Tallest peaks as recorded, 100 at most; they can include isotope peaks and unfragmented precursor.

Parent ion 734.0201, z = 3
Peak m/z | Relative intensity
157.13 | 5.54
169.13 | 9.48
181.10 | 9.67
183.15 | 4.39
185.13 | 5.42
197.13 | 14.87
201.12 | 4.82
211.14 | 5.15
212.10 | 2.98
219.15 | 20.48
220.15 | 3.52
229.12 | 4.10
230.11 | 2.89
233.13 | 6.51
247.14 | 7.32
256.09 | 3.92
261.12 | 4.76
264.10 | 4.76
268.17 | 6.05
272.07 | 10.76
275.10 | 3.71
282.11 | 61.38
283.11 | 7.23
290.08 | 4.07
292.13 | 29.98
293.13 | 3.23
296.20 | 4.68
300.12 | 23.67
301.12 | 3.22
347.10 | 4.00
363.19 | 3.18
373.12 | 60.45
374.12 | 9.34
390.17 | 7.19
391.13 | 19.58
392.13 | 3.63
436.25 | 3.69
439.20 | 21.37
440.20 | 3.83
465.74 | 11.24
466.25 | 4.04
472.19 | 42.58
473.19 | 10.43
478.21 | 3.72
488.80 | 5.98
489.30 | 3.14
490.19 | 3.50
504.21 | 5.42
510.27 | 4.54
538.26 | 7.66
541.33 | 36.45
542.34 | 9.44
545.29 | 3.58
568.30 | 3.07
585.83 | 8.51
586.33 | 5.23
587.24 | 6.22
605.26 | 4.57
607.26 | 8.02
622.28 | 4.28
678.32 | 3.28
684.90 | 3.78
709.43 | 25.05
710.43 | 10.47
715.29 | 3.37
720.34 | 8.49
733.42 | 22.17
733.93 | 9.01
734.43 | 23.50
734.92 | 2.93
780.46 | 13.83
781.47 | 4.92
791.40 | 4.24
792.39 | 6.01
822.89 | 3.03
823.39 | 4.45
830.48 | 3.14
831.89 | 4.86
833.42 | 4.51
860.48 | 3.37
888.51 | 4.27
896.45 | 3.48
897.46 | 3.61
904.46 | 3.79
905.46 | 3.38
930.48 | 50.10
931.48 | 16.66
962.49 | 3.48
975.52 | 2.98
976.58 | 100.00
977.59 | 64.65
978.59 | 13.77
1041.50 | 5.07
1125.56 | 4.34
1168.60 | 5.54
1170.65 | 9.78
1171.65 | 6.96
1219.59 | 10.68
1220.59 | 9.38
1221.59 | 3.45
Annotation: 275.10 [b2-17], 292.13 [b2], 293.13 [b2 13C], 363.19 [y3], 439.20 [b3], 440.20 [b3 13C], 465.74 [y8(2+)], 466.25 [y8(2+) 13C], 478.21 [y4], 510.27 [a4], 538.26 [b4], 607.26 [y5], 720.34 [y6], 822.89 [y14-18(2+)], 823.39 [y14-17(2+)], 831.89 [y14(2+)], 833.42 [y7], 930.48 [y8], 931.48 [y8 13C], 1041.50 [y9-17]
Assignment: YQFVPYENTQPLIEDSEK
Reliability: very high
PTMs: none; Calculated mass: 2199.0372 Da; Error: +0.6 ppm; Matched intensity: 18%; Cleavages seen: 9 of 17; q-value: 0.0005; Taxon: Psylliodes chrysocephalus; Observed mass: 2199.038 Da; Residues whose order the peaks leave open: Y1-Q2, P5-Q10, S16-K18

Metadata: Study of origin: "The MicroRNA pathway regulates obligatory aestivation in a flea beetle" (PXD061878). Organism: Psylliodes chrysocephalus. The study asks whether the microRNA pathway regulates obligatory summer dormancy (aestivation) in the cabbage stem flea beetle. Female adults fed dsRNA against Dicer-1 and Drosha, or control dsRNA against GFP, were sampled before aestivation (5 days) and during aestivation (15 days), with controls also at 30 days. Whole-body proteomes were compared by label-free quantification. Sample details: material: whole body, adult females (pool of 4). Digestion of the proteins employed trypsin. These are HCD spectra acquired on Q Exactive.